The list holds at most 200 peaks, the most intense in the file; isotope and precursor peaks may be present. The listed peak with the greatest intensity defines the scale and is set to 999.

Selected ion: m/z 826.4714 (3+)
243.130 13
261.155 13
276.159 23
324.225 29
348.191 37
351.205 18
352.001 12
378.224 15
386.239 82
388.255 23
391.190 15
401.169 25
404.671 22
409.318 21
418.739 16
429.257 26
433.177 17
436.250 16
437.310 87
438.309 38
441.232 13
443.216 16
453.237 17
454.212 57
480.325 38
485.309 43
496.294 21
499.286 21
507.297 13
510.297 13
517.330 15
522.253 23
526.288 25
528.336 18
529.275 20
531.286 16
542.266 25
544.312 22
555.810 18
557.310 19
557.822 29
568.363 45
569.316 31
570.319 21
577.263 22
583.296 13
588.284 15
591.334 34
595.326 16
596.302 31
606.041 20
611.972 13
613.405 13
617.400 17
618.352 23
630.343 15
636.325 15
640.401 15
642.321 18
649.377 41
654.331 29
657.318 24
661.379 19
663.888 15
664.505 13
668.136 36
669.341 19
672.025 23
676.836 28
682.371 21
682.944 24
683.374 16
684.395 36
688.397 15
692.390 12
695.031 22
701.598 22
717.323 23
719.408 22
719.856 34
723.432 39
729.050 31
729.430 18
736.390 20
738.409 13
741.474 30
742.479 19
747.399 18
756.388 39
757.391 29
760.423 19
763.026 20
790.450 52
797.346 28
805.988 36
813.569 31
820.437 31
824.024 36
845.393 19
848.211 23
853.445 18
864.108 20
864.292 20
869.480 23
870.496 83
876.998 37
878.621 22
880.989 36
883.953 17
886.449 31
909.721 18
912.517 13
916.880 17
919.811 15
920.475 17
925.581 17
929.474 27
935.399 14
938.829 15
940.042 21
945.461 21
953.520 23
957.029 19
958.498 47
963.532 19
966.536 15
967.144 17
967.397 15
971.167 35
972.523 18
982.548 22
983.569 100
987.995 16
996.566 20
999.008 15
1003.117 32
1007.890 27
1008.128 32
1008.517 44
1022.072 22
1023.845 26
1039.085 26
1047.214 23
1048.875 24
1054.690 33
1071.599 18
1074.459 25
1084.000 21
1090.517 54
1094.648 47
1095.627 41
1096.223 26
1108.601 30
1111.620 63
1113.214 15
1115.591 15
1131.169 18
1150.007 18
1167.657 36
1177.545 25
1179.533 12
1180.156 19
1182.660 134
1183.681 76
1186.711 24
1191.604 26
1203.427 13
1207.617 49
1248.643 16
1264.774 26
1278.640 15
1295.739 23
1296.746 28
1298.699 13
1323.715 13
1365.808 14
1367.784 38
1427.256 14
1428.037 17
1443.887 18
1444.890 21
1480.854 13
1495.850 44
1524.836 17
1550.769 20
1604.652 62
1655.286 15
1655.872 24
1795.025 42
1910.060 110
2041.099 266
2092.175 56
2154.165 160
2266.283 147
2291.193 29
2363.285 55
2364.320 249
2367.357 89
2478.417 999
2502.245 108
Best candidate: LPLLPPESPGPLRQRHVAC(+57.02)LAR 0.60 / something else 0.40
Observed mass: 2476.392 Da
Assignments: 982.548 = y8 | 972.523 = y17^2 | 2041.099 = y18 | 2154.165 = y19 | 2364.320 = y21 | 1182.660 = y21^2 | 324.225 = b3 | 437.310 = b4 | 1367.784 = b13 | 684.395 = b13^2 | 1495.850 = b14 | 613.405 = b6-H2O | 983.569 = b10-H2O | 409.318 = a4 | 649.377 = int. PGPLRQ | 438.309 = b4 isotope

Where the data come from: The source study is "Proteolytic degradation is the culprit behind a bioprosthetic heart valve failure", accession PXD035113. The sample derives from Homo sapiens. Leaflet tissue homogenised in T-PER with protease inhibitors, acetone precipitation, urea, DTT/iodoacetamide, trypsin digestion, C18 ZipTip desalting; nanoUHPLC C18 (Bruker Fifteen column), timsTOF Pro DDA-PASEF, positive mode. The digesting enzyme was trypsin.